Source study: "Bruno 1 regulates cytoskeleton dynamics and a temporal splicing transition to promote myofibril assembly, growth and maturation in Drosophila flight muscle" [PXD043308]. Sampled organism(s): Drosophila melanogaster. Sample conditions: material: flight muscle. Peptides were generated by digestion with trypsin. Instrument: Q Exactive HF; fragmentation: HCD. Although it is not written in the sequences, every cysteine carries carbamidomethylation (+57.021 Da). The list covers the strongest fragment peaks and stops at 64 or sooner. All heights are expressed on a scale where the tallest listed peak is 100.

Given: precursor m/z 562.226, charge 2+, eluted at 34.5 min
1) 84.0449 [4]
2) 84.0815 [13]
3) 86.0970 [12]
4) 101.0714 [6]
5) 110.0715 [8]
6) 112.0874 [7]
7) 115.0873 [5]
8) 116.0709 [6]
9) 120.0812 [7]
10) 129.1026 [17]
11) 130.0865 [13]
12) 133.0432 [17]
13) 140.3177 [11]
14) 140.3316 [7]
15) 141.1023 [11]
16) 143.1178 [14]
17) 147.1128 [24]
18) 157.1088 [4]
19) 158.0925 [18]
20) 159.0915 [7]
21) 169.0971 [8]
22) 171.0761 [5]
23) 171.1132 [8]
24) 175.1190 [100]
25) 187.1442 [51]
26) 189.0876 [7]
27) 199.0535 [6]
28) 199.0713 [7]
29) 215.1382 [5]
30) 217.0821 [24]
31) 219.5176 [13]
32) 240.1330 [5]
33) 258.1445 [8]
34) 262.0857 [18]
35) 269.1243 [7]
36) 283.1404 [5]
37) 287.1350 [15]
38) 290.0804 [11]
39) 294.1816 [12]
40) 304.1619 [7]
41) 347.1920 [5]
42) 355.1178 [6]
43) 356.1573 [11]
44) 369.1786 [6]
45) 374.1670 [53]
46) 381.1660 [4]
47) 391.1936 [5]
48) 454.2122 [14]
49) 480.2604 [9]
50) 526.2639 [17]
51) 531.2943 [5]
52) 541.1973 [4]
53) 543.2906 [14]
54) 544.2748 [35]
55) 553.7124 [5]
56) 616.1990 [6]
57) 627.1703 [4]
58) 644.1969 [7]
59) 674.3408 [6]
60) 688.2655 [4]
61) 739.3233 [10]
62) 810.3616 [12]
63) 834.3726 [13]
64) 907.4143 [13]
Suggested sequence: CECGHWFK (99%)
PTMs: only the fixed ones | Formula: C49H66N14O13S2 | Bonds covered: 5 of 7 | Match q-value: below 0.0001 | Species: Drosophila melanogaster
Peaks accounted for: 147.1128: y1 | 262.0857: a2 | 133.0432: a1 | 129.1026: y1-H2O | 130.0865: y1-NH3 | 84.0815: immonium K-NH3 | 834.3726: y6 | 294.1816: y2 | 290.0804: b2 | 480.2604: y3 | 110.0715: immonium H | 159.0915: immonium W | 644.1969: b5 | 120.0812: immonium F | 674.3408: y5 | 616.1990: a5 | 553.7124: prec-NH3²⁺ | 84.0449: immonium E-H2O
Likely interfering peptide: TIPANYDAEK, 2+, precursor 561.28. Ions: 215.1382: b2 | 347.1920: y3 | 739.3233: y6 | 810.3616: y7 | 907.4143: y8